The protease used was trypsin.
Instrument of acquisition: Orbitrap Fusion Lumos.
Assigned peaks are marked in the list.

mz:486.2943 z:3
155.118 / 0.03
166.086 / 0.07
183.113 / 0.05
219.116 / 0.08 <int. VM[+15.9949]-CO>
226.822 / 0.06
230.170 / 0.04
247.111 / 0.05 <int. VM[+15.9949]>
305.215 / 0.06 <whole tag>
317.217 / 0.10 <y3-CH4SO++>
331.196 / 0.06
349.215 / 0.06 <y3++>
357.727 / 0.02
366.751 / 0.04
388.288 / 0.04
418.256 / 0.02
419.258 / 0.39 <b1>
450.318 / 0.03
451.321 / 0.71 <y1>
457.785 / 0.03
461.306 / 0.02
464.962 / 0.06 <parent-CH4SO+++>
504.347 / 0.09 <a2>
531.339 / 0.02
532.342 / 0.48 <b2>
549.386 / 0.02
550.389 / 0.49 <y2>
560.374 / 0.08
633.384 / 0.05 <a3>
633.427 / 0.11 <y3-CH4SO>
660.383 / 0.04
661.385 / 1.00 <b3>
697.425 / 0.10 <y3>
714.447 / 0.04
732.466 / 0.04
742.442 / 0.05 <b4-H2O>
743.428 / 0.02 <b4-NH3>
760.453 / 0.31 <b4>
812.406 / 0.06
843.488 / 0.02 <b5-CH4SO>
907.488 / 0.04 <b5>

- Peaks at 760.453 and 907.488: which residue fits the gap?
  They sit 147.035 apart, and that matches methionine (M) with oxidation (residue mass 147.035).

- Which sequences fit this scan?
  [+304.2071]-NLEVM[+15.9949]VK[+304.2071]
Probability: 0.99

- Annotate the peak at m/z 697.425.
  m/z 697.425 is assigned as y3, that is, the last 3 residues (MVK), charge 1+.

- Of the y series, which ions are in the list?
  y1, y2 and y3.